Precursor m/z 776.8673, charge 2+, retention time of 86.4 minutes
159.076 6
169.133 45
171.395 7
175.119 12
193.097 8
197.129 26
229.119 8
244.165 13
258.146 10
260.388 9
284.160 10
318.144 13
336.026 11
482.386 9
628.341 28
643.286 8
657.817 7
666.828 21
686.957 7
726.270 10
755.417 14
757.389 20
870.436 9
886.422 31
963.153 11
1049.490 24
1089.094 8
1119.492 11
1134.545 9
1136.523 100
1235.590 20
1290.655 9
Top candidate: GYPVSYEEPEINR (confident, 99%)
PTMs: none
Backbone bonds with an ion: 8 of 12
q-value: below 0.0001
Order not fixed by the main ion series: G1-Y2, P9-N12
Peak labels: int. PV-CO 169.13; y1 175.12; a2 193.10; int. PV 197.13; int. PVS 284.16; b3 318.14; y5 628.34; y11-H2O²⁺ 657.82; y11²⁺ 666.83; y6 757.39; y7 886.42; y8 1049.49; y9-NH3 1119.49; y9 1136.52; y10 1235.59

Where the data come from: The sample is from Aquifex aeolicus. Experimental condition: strain: VF5; material: cells; medium: SME mineral medium with thiosulfate under H2/CO2; time: late exponential phase; extract: total protein extract (5% SDS), S-Trap digestion. Proteins were proteolysed with trypsin. Measured on Q Exactive (HCD).